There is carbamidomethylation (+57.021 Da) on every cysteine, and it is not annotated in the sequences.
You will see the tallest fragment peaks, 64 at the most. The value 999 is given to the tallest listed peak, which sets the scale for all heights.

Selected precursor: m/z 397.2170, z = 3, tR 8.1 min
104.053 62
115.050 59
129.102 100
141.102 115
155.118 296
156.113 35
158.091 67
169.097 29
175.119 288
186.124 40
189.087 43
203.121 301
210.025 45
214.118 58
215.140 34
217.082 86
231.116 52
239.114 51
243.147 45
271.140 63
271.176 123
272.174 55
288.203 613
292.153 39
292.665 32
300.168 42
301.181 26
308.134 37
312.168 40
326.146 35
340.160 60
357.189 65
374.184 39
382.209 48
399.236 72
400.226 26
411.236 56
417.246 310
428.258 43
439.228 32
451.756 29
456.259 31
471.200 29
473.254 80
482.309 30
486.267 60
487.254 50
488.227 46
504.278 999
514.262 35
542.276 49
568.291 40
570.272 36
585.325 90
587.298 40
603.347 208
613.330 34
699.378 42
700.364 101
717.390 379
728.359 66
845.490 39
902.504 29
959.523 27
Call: VMK[GG]NVSEIR
P(correct): 0.99
PTMs: a diglycine remnant of ubiquitin on K3
Chemical formula: C49H88N16O16S
Precursor error: +0.6 ppm
Share of listed intensity explained: 69%
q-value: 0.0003
Protein: Cytochrome P450 2E1 (Cyp2e1, Q05421)
Observed mass: 1188.629 Da
Residues the ladder does not order: V1-M2
Peak annotations: [(104.05, "imm(M)"), (158.09, "y1-NH3+"), (175.12, "y1+"), (186.12, "internal NV-CO"), (189.09, "internal SE-CO"), (203.12, "a2+"), (214.12, "internal NV"), (217.08, "internal SE"), (231.12, "b2+"), (271.18, "y2-NH3+"), (288.20, "y2+"), (357.19, "internal K[GG]N"), (374.18, "internal MK[GG]"), (399.24, "y3-H2O+"), (417.25, "y3+"), (456.26, "internal K[GG]NV"), (473.25, "b3+"), (486.27, "y4-H2O+"), (487.25, "y4-NH3+"), (488.23, "internal MK[GG]N"), (504.28, "y4+"), (570.27, "b4-NH3+"), (587.30, "b4+"), (603.35, "y5+"), (699.38, "y6-H2O+"), (700.36, "y6-NH3+"), (717.39, "y6+"), (959.52, "y7+")]

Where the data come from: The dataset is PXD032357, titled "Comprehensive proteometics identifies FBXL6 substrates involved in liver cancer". Sample species: Mus musculus. Recorded for this sample: material: liver tissue; health: normal tissue. Cleaved with trypsin. Fragmentation was carried out by HCD, with Orbitrap Fusion as the instrument.